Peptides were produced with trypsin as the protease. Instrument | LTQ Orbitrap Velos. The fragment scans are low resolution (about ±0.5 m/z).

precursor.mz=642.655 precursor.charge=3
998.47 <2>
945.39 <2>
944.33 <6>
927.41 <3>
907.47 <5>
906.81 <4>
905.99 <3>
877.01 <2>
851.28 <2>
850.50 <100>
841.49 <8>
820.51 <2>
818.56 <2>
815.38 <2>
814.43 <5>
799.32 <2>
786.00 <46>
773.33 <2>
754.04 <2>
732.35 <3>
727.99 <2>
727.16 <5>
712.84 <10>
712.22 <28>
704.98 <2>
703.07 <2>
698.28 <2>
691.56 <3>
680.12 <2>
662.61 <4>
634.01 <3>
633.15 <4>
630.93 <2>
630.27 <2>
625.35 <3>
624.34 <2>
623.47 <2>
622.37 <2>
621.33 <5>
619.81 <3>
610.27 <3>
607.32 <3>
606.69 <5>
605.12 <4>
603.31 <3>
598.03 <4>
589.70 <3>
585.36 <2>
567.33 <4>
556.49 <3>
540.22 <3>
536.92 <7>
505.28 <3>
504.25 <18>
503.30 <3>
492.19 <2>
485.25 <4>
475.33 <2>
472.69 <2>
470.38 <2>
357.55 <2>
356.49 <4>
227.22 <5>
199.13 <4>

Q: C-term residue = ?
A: Arginine, i.e. R.

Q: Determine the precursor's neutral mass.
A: The expression (m/z − 1.00728) × 3 evaluates to 1924.943 Da.

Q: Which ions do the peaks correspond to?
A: 504.25 -> y4+, 603.31 -> y5+, 732.35 -> y6+, 536.92 -> y9++, 610.27 -> y10++, 786.00 -> y13++, 850.50 -> y14++, 227.22 -> b2+, 503.30 -> b4+, 841.49 -> y14-H2O++, 485.25 -> b4-H2O+, 712.22 -> y12++ or b12++, 505.28 -> y4+ M+1

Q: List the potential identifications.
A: ILEFFGM[+15.9949]KPDEVPTMR (near certain)

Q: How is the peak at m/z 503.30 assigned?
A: The m/z 503.30 peak is b4+, meaning the first 4 residues (ILEF), charge 1+.

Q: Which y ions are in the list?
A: y4, y5, y6, y9, y10, y13 and y14.

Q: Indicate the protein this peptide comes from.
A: Protein disulfide-isomerase (BEMITA_LOCUS9406, A0A9P0AFJ2), residues 300 to 315.